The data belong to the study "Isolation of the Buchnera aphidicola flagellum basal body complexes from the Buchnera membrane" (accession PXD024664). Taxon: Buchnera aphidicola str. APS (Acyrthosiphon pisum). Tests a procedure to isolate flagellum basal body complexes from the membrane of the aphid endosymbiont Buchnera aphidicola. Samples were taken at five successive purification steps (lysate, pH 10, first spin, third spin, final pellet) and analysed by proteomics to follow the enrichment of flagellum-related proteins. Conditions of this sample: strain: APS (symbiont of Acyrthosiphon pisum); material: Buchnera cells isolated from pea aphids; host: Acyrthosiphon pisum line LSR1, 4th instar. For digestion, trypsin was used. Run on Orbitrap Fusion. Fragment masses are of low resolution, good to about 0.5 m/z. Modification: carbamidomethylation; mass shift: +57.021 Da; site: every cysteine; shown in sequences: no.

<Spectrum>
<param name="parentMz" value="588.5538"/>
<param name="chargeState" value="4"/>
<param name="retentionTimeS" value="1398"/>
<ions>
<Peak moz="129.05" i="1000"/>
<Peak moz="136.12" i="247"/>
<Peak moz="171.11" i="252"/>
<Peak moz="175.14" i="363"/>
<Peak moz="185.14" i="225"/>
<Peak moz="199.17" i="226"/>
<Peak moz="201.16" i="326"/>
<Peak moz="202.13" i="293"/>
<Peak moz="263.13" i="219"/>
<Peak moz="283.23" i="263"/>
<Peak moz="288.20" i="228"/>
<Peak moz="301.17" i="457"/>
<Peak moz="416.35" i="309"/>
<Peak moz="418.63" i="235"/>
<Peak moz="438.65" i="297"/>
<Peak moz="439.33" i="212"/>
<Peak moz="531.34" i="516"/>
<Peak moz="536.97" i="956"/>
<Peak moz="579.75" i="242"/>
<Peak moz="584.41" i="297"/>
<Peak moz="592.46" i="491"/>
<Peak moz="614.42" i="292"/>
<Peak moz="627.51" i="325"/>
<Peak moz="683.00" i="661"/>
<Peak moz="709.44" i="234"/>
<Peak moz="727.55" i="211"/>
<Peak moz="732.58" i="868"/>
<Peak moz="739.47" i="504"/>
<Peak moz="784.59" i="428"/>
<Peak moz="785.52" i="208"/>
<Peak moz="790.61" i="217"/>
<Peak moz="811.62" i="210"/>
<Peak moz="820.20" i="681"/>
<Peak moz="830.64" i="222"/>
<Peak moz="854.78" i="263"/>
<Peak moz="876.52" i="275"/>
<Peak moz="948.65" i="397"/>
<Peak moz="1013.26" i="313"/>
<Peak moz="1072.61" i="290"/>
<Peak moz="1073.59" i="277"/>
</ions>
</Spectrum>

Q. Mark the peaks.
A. 820.20 y15++, 531.34 y4+, 784.59 y14++ or b8+, 948.65 y18++, 175.14 y1+, 627.51 y11++, 1013.26 y19++, 416.35 y3+, 584.41 prec-H2O++++, 614.42 b6+, 854.78 b17++, 418.63 y11+++, 288.20 y2+, 830.64 y7+, 439.33 b4-NH3+, 727.55 y13++

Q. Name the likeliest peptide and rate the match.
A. KVVESAVANAEHNDGADIDKLR - almost certain

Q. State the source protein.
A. Large ribosomal subunit protein uL22 (rplV, P57586), residues 49 to 70.

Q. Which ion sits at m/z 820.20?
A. The peak at m/z 820.20 comes from y15++, that is, the last 15 residues (ANAEHNDGADIDKLR), charge 2+.